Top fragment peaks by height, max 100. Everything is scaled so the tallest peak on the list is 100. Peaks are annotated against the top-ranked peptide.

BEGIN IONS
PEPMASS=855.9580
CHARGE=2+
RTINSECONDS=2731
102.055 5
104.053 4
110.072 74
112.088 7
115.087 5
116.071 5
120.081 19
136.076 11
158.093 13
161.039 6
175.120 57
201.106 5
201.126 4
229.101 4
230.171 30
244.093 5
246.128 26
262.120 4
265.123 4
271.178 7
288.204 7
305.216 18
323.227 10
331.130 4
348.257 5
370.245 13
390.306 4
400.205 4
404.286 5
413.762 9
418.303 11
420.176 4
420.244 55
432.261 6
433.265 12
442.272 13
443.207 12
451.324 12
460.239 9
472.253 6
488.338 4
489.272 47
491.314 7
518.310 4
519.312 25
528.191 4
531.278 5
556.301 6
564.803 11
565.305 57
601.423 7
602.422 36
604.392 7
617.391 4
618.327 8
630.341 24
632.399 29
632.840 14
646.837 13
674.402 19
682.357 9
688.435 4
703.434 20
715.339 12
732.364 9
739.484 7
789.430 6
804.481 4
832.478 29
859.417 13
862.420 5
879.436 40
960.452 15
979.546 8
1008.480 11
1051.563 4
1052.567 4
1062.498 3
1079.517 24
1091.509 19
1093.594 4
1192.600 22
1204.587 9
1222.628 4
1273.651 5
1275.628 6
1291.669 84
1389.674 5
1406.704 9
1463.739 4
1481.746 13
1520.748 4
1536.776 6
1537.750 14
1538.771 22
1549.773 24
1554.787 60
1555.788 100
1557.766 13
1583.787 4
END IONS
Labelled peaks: y1+ +R 175.12, y2+ +L 288.20, y4+ +GS 432.26, y6+ +EG 618.33, y7+ +N 732.36, y8+ +F 879.44, y9+ +E 1008.48, y10+ +A 1079.52, y11+ +L 1192.60, y12+ +V 1291.67, b1+ +[TMTpro]-D 420.24, b2+ +V 519.31, b3+ +L 632.40, b4+ +A 703.43, b5+ +E 832.48, b6+ +F 979.55, b7+ +N 1093.59, b8+ +E 1222.63, y1-NH3+ 158.09, y2-NH3+ 271.18, y5-NH3+ 472.25, y7-NH3+ 715.34, y10-NH3+ 1062.50, y12-H2O+ 1273.65, a2+ 491.31, a5+ 804.48, int. EGG 244.09, Imm-E 102.06, Imm-R-NH3 112.09, Imm-F 120.08, cleaved tag 305.22
Plausible peptides:
* [TMTpro]-DVLAEFNEGGSLR (confidence 0.99)
Modifications: a TMTpro tag on the N-terminus
Error: +6.2 ppm
Bond coverage: 11 of 12
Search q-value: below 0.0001
Neutral mass: 1709.901 Da
Residues the ladder does not order: G10-S11

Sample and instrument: Source species: Mus musculus. The sample: material: medial prefrontal cortex. Digested with trypsin. Instrument | Orbitrap Fusion Lumos.